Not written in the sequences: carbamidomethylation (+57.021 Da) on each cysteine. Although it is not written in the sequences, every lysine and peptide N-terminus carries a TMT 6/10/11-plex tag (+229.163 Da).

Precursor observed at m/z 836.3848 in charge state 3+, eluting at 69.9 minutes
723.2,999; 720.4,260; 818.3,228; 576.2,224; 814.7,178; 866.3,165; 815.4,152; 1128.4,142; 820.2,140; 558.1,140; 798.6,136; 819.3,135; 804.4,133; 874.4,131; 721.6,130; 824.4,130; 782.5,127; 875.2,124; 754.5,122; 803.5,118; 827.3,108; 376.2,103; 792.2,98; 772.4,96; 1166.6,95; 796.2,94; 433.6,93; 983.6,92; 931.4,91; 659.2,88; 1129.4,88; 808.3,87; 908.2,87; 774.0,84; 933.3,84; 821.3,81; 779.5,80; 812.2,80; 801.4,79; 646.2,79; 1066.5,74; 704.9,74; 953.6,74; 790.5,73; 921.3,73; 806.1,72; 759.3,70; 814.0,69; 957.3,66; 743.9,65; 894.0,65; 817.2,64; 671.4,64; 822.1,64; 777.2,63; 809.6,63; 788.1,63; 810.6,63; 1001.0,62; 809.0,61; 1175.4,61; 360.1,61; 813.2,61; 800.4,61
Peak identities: no assignments
Candidate: none found

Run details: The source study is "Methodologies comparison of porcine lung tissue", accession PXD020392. Biological source: Sus scrofa domesticus. Digest: trypsin. The measurements used Orbitrap Fusion Lumos as the mass spectrometer and CID for fragmentation. The fragment scans are low resolution (about ±0.5 m/z).